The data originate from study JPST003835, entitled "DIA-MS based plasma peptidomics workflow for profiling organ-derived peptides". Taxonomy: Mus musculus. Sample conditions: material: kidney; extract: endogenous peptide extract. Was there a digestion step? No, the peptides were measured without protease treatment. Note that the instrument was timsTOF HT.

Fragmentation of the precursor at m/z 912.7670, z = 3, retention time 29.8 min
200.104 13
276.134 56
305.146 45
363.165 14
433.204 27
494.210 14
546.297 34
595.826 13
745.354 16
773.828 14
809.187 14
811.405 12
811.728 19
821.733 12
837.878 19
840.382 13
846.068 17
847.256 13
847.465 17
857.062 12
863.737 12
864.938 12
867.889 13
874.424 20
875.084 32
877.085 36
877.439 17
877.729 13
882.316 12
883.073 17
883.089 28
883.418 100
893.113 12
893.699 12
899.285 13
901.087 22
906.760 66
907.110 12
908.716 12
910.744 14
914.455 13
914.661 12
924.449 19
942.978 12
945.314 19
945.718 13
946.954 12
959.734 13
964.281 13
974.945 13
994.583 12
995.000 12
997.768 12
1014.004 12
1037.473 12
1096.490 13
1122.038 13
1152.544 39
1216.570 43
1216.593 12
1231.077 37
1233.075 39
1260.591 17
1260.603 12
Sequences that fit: {"FQSMTDYGKDLMEKAKTSEIQSQA": 0.90}
Elemental formula: C116H186N30O42S2
Precursor error: +0.3 ppm
Explained intensity: 34%
Bond coverage: 9 of 23
Protein: Apolipoprotein A-II (Apoa2, P09813)
Protein positions: 38-61
Precursor neutral mass: 2735.279 Da
Interpreted peaks: 906.760 prec-H2O+++ | 276.134 b2 | 305.146 y3 | 1216.570 b21++ | 1152.544 b20++ | 1231.077 y22++ | 433.204 y4 | 837.878 b14++ | 773.828 b13++ | 363.165 b3 | 494.210 b4 | 200.104 y2-H2O | 1122.038 y20++ | 595.826 y11++ | 1014.004 y18++ | 863.737 y23+++